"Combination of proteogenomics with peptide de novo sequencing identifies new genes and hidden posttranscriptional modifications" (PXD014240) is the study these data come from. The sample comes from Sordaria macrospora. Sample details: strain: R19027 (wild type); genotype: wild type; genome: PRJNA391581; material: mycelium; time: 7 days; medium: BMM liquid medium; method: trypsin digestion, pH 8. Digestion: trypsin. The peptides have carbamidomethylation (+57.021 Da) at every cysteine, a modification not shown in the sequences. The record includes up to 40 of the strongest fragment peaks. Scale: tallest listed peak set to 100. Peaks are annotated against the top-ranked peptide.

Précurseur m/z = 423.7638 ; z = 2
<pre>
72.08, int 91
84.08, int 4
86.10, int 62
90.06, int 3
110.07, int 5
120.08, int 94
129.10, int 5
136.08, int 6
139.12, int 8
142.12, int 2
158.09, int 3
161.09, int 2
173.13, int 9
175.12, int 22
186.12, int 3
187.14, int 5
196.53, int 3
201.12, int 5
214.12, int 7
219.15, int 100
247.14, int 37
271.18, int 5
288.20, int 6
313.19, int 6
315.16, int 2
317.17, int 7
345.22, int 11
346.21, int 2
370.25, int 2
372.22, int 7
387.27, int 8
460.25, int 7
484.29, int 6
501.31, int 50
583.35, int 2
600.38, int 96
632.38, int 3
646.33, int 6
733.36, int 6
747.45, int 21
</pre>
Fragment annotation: a2+ at 219.15, y5+ at 600.38, imm(F) at 120.08, imm(V) at 72.08, imm(L/I) at 86.10, y4+ at 501.31, b2+ at 247.14, y1+ at 175.12, y6+ at 747.45, y3+ at 387.27, int VN at 214.12, b4+ at 460.25, y2+ at 288.20, int VNV at 313.19, y4-NH3+ at 484.29, y2-NH3+ at 271.18, y1-NH3+ at 158.09, int VN-CO at 186.12, b3+ at 346.21, y3-NH3+ at 370.25
Rank 1: VFVNVLR (near certain)
Elemental formula: C40H67N11O9
Monoisotopic mass: 845.5123 Da
Intensity explained: 86%
Cleavages seen: 6 of 6
Protein: SET domain-containing protein (SMACR_07495, A0A8S8ZW64)
Species: Sordaria macrospora
Neutral mass: 845.513 Da